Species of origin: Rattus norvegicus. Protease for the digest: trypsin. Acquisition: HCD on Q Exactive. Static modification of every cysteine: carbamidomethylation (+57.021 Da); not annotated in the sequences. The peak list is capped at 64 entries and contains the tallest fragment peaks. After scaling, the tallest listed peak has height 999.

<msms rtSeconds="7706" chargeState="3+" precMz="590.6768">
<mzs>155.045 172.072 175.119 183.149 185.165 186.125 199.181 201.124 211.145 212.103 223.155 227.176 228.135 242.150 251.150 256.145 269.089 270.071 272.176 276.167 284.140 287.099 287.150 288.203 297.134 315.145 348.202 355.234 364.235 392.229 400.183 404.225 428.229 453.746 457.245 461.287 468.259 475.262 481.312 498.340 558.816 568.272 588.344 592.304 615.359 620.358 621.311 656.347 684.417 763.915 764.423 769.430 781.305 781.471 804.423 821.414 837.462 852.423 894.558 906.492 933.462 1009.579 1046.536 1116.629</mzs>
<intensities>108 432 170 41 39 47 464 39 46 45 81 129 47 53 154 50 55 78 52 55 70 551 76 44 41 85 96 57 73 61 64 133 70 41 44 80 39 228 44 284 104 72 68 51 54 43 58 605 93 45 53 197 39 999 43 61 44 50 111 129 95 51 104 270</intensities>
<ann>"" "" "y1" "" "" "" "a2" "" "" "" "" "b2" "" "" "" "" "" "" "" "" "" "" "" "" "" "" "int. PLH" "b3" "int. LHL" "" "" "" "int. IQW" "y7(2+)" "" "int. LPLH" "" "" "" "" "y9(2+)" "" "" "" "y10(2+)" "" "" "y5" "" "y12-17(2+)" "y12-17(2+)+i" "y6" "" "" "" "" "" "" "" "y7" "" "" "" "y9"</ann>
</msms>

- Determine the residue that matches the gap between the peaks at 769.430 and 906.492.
  The two peaks differ by 137.062; this matches histidine (H), residue mass 137.059.

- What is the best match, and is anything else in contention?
  LIQWLPLHLPQQQR (confident, 99%)
Likely co-fragmented peptide: NGDLPWPLLR [z=2] - 172.072 is b2, 287.099 is b3, 288.203 is y2, 400.183 is b4, 498.340 is y4, 684.417 is y5, 781.471 is y6, 894.558 is y7, 1009.579 is y8